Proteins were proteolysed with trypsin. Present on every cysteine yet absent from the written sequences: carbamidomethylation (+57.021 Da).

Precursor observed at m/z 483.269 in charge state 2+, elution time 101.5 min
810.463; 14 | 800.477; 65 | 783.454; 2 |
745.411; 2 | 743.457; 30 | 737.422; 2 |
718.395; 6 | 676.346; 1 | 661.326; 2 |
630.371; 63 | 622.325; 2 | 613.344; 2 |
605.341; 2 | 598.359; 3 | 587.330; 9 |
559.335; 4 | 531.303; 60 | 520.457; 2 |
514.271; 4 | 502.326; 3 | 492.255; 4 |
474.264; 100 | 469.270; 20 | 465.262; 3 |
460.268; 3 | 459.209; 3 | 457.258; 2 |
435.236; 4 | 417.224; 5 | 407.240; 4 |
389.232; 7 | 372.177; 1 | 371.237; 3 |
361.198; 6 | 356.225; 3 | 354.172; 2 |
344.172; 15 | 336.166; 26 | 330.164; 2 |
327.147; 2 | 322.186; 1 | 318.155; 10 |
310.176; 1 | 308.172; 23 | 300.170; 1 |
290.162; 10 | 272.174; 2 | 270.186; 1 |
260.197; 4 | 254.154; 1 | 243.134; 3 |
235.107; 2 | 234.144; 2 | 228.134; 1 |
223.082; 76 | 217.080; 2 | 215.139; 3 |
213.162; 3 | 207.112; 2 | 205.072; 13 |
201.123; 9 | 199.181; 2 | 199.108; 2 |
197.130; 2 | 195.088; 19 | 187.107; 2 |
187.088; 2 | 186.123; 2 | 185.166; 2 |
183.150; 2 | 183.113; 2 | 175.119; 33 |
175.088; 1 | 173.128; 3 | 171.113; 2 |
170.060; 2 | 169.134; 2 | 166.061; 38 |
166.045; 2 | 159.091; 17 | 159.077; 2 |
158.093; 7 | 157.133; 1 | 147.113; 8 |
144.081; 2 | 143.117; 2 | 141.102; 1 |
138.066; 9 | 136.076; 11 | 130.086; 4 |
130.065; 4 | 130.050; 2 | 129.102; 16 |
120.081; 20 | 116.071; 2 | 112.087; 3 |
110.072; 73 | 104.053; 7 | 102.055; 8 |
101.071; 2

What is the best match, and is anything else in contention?
(fo)-HGLVGLWR, probability 0.90

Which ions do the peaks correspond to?
110.072 immonium H | 112.087 immonium R-NH3 | 138.066 a1 | 143.117 int(GL-CO) | 158.093 y1-NH3 | 159.091 immonium W | 166.061 b1 | 171.113 int(GL) | 175.119 y1 | 195.088 a2 | 205.072 b2-H2O | 223.082 b2 | 272.174 int(LW-CO) | 300.170 int(LW) | 308.172 a3 | 318.155 b3-H2O | 336.166 b3 | 344.172 y2-NH3 | 361.198 y2 | 407.240 a4 | 417.224 b4-H2O | 435.236 b4 | 457.258 y3-NH3 | 474.264 precursor-H2O 2+ | 492.255 b5 | 531.303 y4 | 587.330 b6-H2O | 605.341 b6 | 613.344 y5-NH3 | 630.371 y5 | 743.457 y6 | 783.454 y7-NH3 | 800.477 y7

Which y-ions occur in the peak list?
y1, y2, y4, y5, y6 and y7.